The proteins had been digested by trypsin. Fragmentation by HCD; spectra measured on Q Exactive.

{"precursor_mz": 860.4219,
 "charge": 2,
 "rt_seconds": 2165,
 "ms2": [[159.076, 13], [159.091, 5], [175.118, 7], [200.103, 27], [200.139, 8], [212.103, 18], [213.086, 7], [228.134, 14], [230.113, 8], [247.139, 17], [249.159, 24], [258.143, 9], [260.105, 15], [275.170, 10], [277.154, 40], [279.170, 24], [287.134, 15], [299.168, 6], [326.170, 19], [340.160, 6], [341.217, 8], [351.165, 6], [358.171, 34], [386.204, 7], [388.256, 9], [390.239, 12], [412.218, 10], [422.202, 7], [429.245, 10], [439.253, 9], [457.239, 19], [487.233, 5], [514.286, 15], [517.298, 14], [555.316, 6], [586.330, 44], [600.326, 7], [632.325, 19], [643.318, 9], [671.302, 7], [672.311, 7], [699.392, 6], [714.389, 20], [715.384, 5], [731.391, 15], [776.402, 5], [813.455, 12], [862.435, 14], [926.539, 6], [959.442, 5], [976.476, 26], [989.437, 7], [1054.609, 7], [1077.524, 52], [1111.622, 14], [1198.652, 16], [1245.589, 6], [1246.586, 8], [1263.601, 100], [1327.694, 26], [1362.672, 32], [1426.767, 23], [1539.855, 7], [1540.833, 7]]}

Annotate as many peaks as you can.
{"159.076": "b2", "159.091": "imm. W", "200.103": "int AQ", "200.139": "int QV-CO", "212.103": "b3-H2O", "228.134": "int QV", "230.113": "b3", "258.143": "y2-NH3", "275.170": "y2", "287.134": "int SAQ", "299.168": "int AQV", "340.160": "b4-H2O", "358.171": "b4", "386.204": "int SAQV", "388.256": "y3", "429.245": "a5", "457.239": "b5", "517.298": "y4", "632.325": "y5", "643.318": "b6", "731.391": "y6", "862.435": "y7", "959.442": "y8-NH3", "976.476": "y8", "989.437": "b9", "1077.524": "y9", "1245.589": "y10-H2O", "1246.586": "y10-NH3", "1263.601": "y10", "1362.672": "y11"}

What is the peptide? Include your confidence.
ASAQVWTNMVDEIQK (secure)

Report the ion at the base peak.
m/z 1263.601 is labelled y10, which refers to the last 10 residues (WTNMVDEIQK), charge 1+.

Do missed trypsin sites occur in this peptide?
Zero.

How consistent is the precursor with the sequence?
Calculated m/z: 860.4222; error: -0.3 ppm.